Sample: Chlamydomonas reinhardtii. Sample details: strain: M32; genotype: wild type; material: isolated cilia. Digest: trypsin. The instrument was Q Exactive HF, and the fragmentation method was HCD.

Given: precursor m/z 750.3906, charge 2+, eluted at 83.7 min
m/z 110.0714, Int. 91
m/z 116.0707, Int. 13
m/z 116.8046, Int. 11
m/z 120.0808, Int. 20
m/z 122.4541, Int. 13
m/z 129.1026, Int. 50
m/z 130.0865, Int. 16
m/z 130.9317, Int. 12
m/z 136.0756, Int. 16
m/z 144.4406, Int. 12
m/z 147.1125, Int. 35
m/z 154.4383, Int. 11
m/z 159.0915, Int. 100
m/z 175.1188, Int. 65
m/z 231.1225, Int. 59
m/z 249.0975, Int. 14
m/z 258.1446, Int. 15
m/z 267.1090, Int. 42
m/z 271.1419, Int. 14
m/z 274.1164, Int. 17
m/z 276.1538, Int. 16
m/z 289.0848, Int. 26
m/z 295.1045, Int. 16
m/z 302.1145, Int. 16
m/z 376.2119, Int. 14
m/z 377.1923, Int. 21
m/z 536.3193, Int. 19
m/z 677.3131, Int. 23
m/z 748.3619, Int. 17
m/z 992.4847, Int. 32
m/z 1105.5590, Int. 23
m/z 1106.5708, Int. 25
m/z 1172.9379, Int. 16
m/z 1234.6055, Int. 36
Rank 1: KHEIMIAPEFER
How sure: almost certain
PTMs: none
Error: +4.3 ppm
Explained intensity: 38%
Bonds covered: 6 of 11
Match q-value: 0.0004
Protein: Dynein light chain roadblock (LC7, Q9SWQ6)
Protein's organism: Chlamydomonas reinhardtii
Peak annotations:
y1+	175.12
y5+	677.31
y6+	748.36
y8+	992.48
y9+	1105.56
y10+	1234.61
b3-H2O+	377.19
immonium H	110.07
immonium F	120.08
y9+ isotope	1106.57